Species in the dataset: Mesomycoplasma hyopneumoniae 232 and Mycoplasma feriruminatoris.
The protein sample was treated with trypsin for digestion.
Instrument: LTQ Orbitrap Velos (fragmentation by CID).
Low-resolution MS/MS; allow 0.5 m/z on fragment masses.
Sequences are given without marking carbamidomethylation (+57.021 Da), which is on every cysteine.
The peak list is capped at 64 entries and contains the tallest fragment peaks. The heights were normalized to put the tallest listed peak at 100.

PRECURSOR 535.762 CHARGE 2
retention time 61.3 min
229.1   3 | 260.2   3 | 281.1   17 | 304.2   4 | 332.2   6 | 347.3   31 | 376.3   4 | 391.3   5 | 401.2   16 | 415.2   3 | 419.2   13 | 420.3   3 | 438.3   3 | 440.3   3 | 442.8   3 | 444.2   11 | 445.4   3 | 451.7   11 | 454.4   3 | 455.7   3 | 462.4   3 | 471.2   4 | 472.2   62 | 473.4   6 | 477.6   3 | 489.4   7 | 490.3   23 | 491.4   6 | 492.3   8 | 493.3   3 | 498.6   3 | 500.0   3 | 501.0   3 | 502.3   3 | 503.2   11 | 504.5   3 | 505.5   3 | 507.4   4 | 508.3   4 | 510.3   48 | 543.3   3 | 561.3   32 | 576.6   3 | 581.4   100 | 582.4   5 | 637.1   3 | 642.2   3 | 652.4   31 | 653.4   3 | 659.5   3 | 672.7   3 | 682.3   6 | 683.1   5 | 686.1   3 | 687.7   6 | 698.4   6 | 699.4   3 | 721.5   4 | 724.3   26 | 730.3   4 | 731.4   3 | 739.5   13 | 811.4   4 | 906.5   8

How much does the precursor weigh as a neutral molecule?
From (m/z − 1.00728) × 2 we get 1069.509 Da.

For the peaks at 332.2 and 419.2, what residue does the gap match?
The gap comes to 87.0. The residue that fits is serine (S), residue mass 87.0.

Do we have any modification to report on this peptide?
Yes, namely cyclisation to pyroglutamate on the N-terminus.

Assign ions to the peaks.
260.2 = y2+ +LK; 347.3 = y3+ +S; 510.3 = y4+ +Y; 581.4 = y5+ +A; 652.4 = y6+ +A; 739.5 = y7+ +S; 451.7 = y8++ +Y; 332.2 = b3+ +[Gln->pyro-Glu]-QGY; 419.2 = b4+ +S; 490.3 = b5+ +A; 561.3 = b6+ +A; 724.3 = b7+ +Y; 811.4 = b8+ +S; 492.3 = y4-H2O+; 721.5 = y7-H2O+; 401.2 = b4-H2O+; 472.2 = b5-H2O+; 543.3 = b6-H2O+; 906.5 = b9-H2O+; 304.2 = a3+; 391.3 = a4+; 420.3 = b4+ isotope; 473.4 = b5-H2O+ isotope; 491.4 = b5+ isotope; 582.4 = y5+ isotope; 653.4 = y6+ isotope

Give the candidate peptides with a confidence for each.
[Gln->pyro-Glu]-QGYSAAYSLK
Conf.: very high, 99%

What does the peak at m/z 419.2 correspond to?
Peak at m/z 419.2, assigned b4+: the first 4 residues (QGYS), charge 1+.

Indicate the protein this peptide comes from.
Phosphoenolpyruvate-protein phosphotransferase (ptsI, Q600I5, Mesomycoplasma hyopneumoniae), residues 99 to 108.

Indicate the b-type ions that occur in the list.
b3, b4, b5, b6, b7 and b8.